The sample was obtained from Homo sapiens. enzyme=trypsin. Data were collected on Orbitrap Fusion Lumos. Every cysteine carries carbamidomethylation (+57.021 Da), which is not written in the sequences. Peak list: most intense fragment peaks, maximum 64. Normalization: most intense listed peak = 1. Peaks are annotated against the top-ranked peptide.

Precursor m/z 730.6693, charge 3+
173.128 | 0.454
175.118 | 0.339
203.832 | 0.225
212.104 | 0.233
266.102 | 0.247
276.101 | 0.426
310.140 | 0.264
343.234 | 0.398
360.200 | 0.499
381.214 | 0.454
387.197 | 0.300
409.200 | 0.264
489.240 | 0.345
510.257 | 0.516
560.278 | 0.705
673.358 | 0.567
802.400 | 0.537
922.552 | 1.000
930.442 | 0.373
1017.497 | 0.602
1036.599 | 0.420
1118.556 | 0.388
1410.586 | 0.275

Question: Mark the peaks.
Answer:
ion	m/z
y_1	175.118
y_3	360.200
y_4	489.240
y_5	560.278
y_6	673.358
y_7	802.400
y_9	1017.497
y_10	1118.556
b_3	310.140
b_5	510.257

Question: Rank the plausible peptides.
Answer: [Gln->pyro-Glu]-QPTVTSVCSETSQELAEGQR
Assignment confidence: 0.99